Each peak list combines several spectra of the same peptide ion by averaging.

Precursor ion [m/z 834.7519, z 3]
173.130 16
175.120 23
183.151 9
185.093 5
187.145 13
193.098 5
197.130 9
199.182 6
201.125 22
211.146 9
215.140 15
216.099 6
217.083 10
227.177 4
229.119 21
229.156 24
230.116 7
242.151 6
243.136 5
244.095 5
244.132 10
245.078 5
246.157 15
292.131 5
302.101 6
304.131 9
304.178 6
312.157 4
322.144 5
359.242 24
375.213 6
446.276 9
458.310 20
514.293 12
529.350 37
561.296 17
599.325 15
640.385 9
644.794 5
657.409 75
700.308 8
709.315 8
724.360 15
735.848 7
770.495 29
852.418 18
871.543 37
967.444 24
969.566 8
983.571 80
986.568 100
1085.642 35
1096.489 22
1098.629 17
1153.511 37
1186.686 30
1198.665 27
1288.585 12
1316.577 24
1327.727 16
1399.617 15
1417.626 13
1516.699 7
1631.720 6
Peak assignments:
| m/z | ion |
|---|---|
| 173.130 | internal TV-CO |
| 175.120 | y1 |
| 187.145 | internal TI-CO |
| 197.130 | internal TI-H2O |
| 201.125 | internal TV |
| 215.140 | internal TI |
| 216.099 | internal QD-CO |
| 217.083 | internal DT |
| 242.151 | internal IQ |
| 244.095 | internal QD |
| 245.078 | internal DE |
| 246.157 | y2 |
| 292.131 | internal YQ |
| 302.101 | internal DEG |
| 304.131 | internal GYT-H2O |
| 304.178 | b2 |
| 322.144 | internal GYT |
| 359.242 | y3 |
| 375.213 | b3 |
| 458.310 | y4 |
| 529.350 | y5 |
| 561.296 | b4 |
| 640.385 | y6-NH3 |
| 657.409 | y6 |
| 700.308 | b11-H2O++ |
| 709.315 | b11++ |
| 724.360 | b5 |
| 770.495 | y7 |
| 852.418 | b6 |
| 871.543 | y8 |
| 967.444 | b7 |
| 986.568 | y9 |
| 1085.642 | y10 |
| 1096.489 | b8 |
| 1153.511 | b9 |
| 1186.686 | y11 |
| 1288.585 | a10 |
| 1316.577 | b10 |
| 1399.617 | b11-H2O |
| 1417.626 | b11 |
| 1516.699 | b12 |
| 1631.720 | b13 |
Peptide candidates:
- FRAWYQDEGYTVDTIQAVLAR - 0.99
Mods: none
Molecular formula: C114H168N30O34
Intensity explained: 72%
Bonds covered: 19 of 20
Protein match: Glycine--tRNA ligase beta subunit (glyS, P00961)
Position in protein: 532-552
Taxon: Escherichia coli
Order not shown by the fragments: F1-R2

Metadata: Sample source (organism): Escherichia coli. Fragmentation by HCD.